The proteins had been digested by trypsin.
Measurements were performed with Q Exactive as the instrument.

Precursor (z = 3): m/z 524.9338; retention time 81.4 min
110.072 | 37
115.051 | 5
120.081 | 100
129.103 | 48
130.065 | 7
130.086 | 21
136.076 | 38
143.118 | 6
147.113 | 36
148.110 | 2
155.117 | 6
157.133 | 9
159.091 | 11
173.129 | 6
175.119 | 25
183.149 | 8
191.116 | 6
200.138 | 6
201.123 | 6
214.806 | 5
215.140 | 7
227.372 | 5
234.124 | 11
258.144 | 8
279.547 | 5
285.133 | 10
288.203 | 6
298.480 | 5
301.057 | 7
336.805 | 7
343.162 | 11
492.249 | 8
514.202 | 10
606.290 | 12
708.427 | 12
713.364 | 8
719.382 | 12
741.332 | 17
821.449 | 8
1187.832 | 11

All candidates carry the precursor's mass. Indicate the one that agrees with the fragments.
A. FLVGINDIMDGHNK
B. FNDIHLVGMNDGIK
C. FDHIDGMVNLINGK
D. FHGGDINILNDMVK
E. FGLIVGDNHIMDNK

It is D, FHGGDINILNDMVK.

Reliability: 0.99
Assigned peaks: 147.113 y1+, 492.249 y4+, 606.290 y5+, 719.382 y6+, 713.364 y13++, 285.133 b2+, 514.202 b5+, 741.332 b7+, 129.103 y1-H2O+, 130.086 y1-NH3+, 115.051 int(GG), 343.162 int(DIN), 110.072 immonium H, 120.081 immonium F